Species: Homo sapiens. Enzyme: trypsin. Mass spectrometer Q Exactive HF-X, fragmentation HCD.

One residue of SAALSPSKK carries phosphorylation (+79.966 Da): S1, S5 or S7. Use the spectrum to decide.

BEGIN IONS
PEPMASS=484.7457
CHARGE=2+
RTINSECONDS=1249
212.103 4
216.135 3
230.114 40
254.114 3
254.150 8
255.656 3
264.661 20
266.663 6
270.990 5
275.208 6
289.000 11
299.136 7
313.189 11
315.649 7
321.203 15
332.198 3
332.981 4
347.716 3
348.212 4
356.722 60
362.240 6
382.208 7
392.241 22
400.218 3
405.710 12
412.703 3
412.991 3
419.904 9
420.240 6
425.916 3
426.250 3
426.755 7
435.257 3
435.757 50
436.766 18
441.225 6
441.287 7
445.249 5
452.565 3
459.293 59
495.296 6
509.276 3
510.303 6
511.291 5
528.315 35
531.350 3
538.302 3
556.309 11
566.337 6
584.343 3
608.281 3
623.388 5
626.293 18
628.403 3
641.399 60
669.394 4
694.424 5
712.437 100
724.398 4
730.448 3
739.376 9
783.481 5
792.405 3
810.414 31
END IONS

The site that agrees with y3 at 362.240 and y4 at 459.293 is S5 and not S7. Compatible with b3 at 230.114, y5 at 626.293 and y7 at 810.414: S5. Not compatible: S1. The modification sits at S5, so the peptide is SAALS(ph)PSKK.

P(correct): 0.99
Annotated peaks: {"712.437": "y7-H3PO4", "641.399": "y6-H3PO4", "356.722": "y7-H3PO4 2+", "459.293": "y4", "435.757": "prec-H3PO4 2+", "230.114": "b3", "528.315": "y5-H3PO4", "810.414": "y7", "392.241": "y8-H3PO4 2+", "264.661": "y5-H3PO4 2+", "626.293": "y5", "321.203": "y6-H3PO4 2+", "405.710": "y7 2+", "313.189": "internal PSK", "739.376": "y6", "441.287": "y4-H2O", "441.225": "y8 2+", "275.208": "y2", "362.240": "y3", "783.481": "y8-H3PO4", "212.103": "b3-H2O", "724.398": "b8-H3PO4", "608.281": "y5-H2O", "216.135": "internal SK", "509.276": "b6-H3PO4", "792.405": "y7-H2O"}